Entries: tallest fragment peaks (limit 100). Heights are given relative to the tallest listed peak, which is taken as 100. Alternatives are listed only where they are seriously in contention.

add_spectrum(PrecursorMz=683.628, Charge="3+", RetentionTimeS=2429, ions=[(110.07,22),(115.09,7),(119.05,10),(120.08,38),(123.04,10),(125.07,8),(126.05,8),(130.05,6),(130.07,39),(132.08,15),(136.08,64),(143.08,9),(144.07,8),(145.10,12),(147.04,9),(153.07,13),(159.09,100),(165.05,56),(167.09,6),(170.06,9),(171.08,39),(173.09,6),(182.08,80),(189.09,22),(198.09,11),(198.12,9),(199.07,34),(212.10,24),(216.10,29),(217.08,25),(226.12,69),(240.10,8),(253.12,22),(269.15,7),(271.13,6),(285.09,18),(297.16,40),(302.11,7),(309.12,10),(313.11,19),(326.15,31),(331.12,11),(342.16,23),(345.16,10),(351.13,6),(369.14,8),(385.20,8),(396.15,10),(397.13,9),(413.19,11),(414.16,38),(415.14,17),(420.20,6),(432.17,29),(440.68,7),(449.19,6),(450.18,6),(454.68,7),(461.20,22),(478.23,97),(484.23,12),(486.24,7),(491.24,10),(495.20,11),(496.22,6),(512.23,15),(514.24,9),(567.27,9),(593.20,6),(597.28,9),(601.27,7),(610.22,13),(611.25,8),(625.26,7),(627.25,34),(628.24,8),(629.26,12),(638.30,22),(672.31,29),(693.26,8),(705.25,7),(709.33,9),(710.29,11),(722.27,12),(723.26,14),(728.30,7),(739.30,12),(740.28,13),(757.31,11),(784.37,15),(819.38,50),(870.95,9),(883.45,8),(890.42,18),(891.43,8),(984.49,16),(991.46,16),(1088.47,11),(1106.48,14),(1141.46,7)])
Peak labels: 182.08 -> y(1); 253.12 -> y(2); 478.23 -> y(4); 672.31 -> y(6); 819.38 -> y(7); 890.42 -> y(8); 991.46 -> y(9); 1106.48 -> y(10); 217.08 -> b(2); 331.12 -> b(3); 432.17 -> b(4); 757.31 -> b(7); 461.20 -> y(4)-NH3; 1088.47 -> y(10)-H2O; 199.07 -> b(2)-H2O; 313.11 -> b(3)-H2O; 414.16 -> b(4)-H2O; 415.14 -> b(4)-NH3; 625.26 -> b(6)-H2O; 739.30 -> b(7)-H2O; 740.28 -> b(7)-NH3; 1141.46 -> b(10)-H2O; 189.09 -> a(2); 145.10 -> int(TA-CO); 173.09 -> int(TA); 198.09 -> int(TN-H2O); 198.12 -> int(PQ-CO); 212.10 -> int(PN); 216.10 -> int(TN); 226.12 -> int(PQ); 297.16 -> int(PQA); 302.11 -> int(WD); 326.15 -> int(PNN); 342.16 -> int(FGH); 413.19 -> int(AFGH); 420.20 -> int(GHPQ); 512.23 -> int(PNNW); 627.25 -> int(PNNWD); 728.30 -> int(PNNWDT); 110.07 -> immonium H; 120.08 -> immonium F; 136.08 -> immonium Y; 159.09 -> immonium W
Call: N(deam)TNTPNNWDTAFGHPQAY 50%; NTN(deam)TPNNWDTAFGHPQAY 50%
From protein: Sorting nexin-9 (SNX9, Q9Y5X1)
Taxon: Homo sapiens

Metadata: The sample comes from Homo sapiens. The fragmentation method was HCD.